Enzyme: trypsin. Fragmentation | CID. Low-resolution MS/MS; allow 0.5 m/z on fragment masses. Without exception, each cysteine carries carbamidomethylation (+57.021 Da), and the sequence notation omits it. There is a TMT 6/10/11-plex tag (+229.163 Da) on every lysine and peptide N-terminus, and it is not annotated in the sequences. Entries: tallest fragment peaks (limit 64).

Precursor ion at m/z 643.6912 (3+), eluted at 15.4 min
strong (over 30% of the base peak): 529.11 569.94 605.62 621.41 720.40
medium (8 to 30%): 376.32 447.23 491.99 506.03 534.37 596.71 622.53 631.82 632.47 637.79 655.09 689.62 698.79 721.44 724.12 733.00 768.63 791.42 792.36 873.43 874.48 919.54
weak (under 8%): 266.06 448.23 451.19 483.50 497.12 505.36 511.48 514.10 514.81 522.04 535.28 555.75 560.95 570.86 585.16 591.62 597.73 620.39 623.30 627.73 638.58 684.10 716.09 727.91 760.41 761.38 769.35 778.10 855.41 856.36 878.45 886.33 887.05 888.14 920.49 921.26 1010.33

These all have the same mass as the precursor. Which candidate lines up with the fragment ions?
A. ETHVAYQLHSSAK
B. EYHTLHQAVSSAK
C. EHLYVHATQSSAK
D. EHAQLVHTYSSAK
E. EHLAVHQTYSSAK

B, which is EYHTLHQAVSSAK. The counts of b and y ions that match are 7 for A, 18 for B, 7 for C, 8 for D and 6 for E.

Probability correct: 99%
Assigned peaks: 376.32: y(1), 447.23: y(2), 534.37: y(3), 621.41: y(4), 720.40: y(5), 791.42: y(6), 919.54: y(7), 529.11: y(8)++, 760.41: b(4), 873.43: b(5), 506.03: b(6)++, 569.94: b(7)++, 605.62: b(8)++, 655.09: b(9)++, 698.79: b(10)++, 855.41: b(5)-H2O, 733.00: b(11)-H2O++, 637.79: precursor-H2O+++, 448.23: y(2) isotope, 535.28: y(3) isotope, 622.53: y(4) isotope, 721.44: y(5) isotope, 761.38: b(4) isotope, 792.36: y(6) isotope, 856.36: b(5)-H2O isotope, 920.49: y(7) isotope